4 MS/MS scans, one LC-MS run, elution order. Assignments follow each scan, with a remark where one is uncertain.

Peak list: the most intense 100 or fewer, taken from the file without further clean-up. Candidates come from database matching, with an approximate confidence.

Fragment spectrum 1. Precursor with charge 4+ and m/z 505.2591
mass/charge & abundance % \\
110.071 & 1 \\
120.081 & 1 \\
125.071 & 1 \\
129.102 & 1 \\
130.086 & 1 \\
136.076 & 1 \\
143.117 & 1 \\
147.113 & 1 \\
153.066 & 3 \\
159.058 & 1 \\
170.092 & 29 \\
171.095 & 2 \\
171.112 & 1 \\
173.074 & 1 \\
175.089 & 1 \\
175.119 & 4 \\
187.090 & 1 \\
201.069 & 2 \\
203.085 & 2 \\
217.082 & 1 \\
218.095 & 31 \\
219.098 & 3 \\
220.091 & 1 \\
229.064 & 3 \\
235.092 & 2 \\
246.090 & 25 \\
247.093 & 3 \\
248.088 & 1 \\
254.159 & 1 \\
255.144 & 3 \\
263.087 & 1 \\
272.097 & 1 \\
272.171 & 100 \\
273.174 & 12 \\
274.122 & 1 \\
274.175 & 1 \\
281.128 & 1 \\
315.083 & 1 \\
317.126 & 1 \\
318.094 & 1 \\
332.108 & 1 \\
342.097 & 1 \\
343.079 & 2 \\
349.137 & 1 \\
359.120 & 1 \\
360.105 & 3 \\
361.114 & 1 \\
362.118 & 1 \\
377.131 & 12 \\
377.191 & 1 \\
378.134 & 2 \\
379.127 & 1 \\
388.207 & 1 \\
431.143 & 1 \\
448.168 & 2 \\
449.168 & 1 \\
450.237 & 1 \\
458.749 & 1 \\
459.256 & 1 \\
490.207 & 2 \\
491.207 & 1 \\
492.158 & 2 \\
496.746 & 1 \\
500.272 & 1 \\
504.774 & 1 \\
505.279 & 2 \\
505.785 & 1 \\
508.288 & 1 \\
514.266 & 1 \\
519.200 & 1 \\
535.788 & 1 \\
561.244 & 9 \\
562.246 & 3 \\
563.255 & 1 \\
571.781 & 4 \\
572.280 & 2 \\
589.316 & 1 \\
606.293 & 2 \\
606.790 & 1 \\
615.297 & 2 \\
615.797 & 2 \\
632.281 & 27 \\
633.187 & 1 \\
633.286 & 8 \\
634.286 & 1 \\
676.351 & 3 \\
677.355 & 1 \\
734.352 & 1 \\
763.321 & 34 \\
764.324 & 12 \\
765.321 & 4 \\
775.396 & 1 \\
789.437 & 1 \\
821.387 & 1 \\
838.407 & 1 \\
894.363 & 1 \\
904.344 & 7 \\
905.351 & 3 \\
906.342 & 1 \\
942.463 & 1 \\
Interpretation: RRQLEESQDSLSEELAK
ID confidence: 0.90
Also possible: none in contention
Annotation: 147.113 (y1), 589.316 (y5), 676.351 (y6), 789.437 (y7), 450.237 (b7^2+), 514.266 (b8^2+), 571.781 (b9^2+), 615.297 (b10^2+), 129.102 (y1-H2O), 130.086 (y1-NH3), 606.293 (b10-H2O^2+), 572.280 (b9^2+ isotope), 606.790 (b10-H2O^2+ isotope), 615.797 (b10^2+ isotope), 677.355 (y6 isotope)

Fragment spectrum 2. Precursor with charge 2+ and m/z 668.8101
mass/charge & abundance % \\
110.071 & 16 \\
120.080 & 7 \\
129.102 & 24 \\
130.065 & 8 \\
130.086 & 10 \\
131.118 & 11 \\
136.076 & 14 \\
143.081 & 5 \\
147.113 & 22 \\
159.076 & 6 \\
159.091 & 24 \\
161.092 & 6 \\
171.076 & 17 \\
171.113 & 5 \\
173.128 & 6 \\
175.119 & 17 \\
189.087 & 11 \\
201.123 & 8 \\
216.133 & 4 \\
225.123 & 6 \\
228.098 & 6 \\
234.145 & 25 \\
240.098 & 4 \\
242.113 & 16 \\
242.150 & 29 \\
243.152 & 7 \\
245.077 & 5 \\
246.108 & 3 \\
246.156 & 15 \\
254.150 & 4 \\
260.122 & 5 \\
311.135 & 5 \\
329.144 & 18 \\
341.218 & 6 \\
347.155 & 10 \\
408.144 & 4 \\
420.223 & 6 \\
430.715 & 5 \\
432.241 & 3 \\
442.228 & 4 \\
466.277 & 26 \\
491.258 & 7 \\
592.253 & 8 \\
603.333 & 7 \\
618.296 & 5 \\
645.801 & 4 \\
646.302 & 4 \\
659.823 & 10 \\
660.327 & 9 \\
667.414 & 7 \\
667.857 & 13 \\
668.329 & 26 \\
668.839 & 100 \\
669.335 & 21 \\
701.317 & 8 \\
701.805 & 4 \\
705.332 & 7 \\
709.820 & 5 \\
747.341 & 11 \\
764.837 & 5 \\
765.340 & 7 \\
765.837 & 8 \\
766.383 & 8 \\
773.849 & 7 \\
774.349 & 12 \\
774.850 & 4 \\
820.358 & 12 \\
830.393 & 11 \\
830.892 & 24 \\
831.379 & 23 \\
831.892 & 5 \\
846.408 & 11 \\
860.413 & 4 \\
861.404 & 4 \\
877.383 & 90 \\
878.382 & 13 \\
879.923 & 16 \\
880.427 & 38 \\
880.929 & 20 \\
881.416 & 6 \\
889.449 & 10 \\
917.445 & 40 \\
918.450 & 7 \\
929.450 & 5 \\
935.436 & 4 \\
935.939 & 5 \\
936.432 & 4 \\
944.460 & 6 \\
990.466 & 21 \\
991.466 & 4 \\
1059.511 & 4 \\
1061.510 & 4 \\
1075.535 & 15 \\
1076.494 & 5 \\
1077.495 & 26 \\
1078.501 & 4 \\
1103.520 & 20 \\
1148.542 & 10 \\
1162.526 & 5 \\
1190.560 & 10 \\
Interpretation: QMSDSAKELGDR
ID confidence: 0.40
Also possible: none in contention
Annotation: 175.119 (y1), 877.383 (b8), 990.466 (b9), 1162.526 (b11), 1059.511 (y10-H2O), 1190.560 (y11-H2O), 659.823 (precursor-H2O^2+), 660.327 (precursor-H2O^2+ isotope), 878.382 (b8 isotope), 991.466 (b9 isotope)

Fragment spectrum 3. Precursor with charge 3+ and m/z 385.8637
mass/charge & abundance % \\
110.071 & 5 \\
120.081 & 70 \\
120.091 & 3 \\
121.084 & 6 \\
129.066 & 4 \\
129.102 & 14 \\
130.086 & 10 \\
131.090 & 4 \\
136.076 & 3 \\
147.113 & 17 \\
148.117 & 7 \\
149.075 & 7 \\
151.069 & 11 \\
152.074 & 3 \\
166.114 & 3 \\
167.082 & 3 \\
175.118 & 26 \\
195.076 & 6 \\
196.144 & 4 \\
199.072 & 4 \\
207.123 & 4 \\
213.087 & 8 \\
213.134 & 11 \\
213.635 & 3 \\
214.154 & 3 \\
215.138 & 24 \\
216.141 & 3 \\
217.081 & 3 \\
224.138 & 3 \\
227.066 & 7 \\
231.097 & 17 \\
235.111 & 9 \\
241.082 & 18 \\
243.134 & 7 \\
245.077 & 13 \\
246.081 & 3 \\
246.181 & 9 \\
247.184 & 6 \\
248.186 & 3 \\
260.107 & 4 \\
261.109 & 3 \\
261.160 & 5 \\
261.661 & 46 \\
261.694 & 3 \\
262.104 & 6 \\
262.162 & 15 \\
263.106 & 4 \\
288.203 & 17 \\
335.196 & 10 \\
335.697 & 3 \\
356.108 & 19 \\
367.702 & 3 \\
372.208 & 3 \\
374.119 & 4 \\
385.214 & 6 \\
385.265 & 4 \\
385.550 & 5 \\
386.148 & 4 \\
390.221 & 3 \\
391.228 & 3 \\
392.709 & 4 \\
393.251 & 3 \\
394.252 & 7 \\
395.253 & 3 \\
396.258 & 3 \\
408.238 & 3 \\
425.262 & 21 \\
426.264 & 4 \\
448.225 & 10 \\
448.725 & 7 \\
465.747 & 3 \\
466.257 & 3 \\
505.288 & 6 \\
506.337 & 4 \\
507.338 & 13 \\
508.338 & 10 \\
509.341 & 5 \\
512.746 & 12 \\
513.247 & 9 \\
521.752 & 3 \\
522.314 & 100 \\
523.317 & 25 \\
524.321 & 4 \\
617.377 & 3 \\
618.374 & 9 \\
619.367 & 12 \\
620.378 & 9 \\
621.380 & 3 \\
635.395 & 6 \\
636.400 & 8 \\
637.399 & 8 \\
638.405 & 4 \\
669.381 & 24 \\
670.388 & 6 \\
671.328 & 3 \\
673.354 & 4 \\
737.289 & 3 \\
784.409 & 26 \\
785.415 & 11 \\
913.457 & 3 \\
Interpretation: IEEDFPHIR
ID confidence: 0.99
Also possible: none in contention
Annotation: 175.118 (y1), 288.203 (y2), 425.262 (y3), 213.134 (y3^2+), 522.314 (y4), 261.661 (y4^2+), 669.381 (y5), 335.196 (y5^2+), 784.409 (y6), 392.709 (y6^2+), 913.457 (y7), 521.752 (y8^2+), 243.134 (b2), 408.238 (y3-NH3), 505.288 (y4-NH3), 448.225 (y7-H2O^2+), 512.746 (y8-H2O^2+), 215.138 (a2), 217.081 (int ED-CO), 227.066 (int ED-H2O), 245.077 (int ED), 356.108 (int EED-H2O), 374.119 (int EED), 110.071 (imm. H), 120.081 (imm. F), 121.084 (imm. F isotope), 213.635 (y3^2+ isotope), 216.141 (a2 isotope), 246.081 (int ED isotope), 262.162 (y4^2+ isotope), 335.697 (y5^2+ isotope), 426.264 (y3 isotope), 448.725 (y7-H2O^2+ isotope), 513.247 (y8-H2O^2+ isotope), 523.317 (y4 isotope), 524.321 (y4 2nd isotope), 670.388 (y5 isotope), 785.415 (y6 isotope)

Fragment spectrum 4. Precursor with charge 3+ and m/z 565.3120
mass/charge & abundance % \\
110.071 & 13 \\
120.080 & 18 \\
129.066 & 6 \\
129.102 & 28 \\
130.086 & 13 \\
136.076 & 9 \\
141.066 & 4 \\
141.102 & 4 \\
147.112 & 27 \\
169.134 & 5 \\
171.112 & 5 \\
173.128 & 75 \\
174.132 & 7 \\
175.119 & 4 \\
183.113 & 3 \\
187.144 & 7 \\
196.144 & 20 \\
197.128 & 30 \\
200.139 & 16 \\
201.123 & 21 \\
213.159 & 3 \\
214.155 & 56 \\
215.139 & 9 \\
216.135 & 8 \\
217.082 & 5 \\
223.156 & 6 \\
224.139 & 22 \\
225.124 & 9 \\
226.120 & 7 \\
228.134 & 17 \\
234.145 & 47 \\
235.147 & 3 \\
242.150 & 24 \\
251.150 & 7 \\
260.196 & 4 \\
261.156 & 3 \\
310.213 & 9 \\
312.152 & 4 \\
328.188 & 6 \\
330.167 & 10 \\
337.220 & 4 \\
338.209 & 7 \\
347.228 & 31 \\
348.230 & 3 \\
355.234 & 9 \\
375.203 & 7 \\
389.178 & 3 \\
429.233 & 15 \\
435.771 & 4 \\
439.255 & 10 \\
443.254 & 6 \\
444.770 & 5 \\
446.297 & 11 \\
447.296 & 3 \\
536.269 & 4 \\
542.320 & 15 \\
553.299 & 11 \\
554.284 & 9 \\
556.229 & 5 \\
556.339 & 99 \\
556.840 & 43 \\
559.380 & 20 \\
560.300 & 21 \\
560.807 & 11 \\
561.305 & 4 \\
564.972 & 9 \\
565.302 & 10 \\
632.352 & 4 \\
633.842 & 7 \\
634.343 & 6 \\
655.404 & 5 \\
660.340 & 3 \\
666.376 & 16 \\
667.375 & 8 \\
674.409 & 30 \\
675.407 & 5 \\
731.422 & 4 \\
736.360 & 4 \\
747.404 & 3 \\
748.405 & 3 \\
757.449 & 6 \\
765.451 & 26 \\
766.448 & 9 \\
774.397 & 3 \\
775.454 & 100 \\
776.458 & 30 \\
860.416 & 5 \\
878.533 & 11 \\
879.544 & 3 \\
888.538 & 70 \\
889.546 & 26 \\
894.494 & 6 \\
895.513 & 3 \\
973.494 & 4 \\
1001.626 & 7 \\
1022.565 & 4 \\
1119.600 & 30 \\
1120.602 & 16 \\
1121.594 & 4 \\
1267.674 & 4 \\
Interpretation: TVNLFPQYVKDEIK
ID confidence: 0.99
Also possible: none in contention
Annotation: 147.112 (y1), 260.196 (y2), 632.352 (y5), 731.422 (y6), 894.494 (y7), 1022.565 (y8), 1119.600 (y9), 560.300 (y9^2+), 633.842 (y10^2+), 747.404 (y12^2+), 201.123 (b2), 774.397 (b13^2+), 129.102 (y1-H2O), 130.086 (y1-NH3), 183.113 (b2-H2O), 173.128 (a2), 375.203 (int NLF), 389.178 (int PQY), 120.080 (imm. F), 136.076 (imm. Y), 174.132 (a2 isotope), 560.807 (y9^2+ isotope), 561.305 (y9^2+ 2nd isotope), 634.343 (y10^2+ isotope), 1120.602 (y9 isotope)
Apparently also in the isolation window: QLITDLVISK (2+, m/z 565.34): 234.145 (y2), 242.150 (b2), 347.228 (y3), 355.234 (b3), 446.297 (y4), 559.380 (y5), 674.409 (y6), 775.454 (y7), 888.538 (y8), 1001.626 (y9)

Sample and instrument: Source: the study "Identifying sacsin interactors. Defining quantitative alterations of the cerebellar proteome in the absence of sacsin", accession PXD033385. Species listed for the study: Homo sapiens and Mus musculus. Recorded for this sample: strain: C57BL/6; material: cerebellum; genotype: Sacs knockout; extract: whole tissue lysate (8 M urea); method: Orbitrap Exploris 480. Enzyme used for proteolysis: trypsin. MS2 fragmentation method: HCD.